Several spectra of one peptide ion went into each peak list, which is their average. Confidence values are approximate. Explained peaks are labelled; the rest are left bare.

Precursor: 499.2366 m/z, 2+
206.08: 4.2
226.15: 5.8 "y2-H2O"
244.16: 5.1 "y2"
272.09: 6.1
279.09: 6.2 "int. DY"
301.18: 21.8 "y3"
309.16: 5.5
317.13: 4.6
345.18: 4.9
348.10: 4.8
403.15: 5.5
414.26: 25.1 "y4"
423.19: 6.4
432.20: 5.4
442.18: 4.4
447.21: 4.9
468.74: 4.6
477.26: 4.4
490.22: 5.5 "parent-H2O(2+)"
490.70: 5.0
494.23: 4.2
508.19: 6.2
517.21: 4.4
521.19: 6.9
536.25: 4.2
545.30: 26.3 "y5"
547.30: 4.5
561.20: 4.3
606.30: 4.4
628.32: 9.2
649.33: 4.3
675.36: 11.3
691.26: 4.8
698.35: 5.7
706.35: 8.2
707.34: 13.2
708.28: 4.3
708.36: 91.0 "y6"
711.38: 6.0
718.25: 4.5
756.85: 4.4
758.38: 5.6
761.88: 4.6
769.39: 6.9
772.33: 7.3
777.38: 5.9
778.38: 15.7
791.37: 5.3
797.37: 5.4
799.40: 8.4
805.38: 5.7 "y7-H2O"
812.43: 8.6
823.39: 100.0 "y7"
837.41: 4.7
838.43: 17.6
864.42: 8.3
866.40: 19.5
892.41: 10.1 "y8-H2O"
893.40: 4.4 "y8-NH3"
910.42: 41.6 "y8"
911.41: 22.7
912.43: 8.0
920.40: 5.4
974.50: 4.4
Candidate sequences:
1. SSDYMLGPK (prob. 99%)
Mods: none

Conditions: Taxonomy: Zea mays. MS2 fragmentation method: CID.